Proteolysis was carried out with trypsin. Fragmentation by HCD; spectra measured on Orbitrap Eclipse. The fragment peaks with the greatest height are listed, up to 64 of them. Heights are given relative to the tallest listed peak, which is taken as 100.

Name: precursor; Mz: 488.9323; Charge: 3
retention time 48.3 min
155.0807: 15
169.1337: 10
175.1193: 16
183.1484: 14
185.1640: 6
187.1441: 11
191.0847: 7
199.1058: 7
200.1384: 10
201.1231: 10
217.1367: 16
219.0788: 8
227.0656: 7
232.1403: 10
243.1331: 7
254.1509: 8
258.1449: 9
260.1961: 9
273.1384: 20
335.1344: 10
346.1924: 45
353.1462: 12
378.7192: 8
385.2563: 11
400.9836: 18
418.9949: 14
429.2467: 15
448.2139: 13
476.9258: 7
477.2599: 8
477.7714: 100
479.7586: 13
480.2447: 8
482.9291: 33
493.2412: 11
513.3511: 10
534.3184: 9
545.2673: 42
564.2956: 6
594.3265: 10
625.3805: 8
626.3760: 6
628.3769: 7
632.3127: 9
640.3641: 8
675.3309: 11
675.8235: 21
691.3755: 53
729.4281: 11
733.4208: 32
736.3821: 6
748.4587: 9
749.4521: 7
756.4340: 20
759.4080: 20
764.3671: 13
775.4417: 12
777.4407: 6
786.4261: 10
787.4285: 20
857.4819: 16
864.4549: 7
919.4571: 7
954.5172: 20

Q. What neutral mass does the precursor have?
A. Neutral mass = 3 × (m/z − 1.00728) = 1463.775 Da.

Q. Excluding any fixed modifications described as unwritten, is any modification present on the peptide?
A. None.

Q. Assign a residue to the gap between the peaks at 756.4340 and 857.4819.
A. The gap is 101.0479, which matches threonine (T), residue mass 101.0477.

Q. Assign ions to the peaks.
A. 175.12 y1 +R; 385.26 y3 +PL; 513.35 y4 +K; 628.38 y5 +D; 756.43 y7 +GA; 378.72 y7^2; 857.48 y8 +T; 429.25 y8^2; 477.77 y9^2 +P; 534.32 y10^2 +L; 227.07 b2-NH3; 493.24 b5-H2O; 482.93 precursor-H2O^3

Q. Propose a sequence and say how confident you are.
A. QDGPLPTGADKPLR - 99%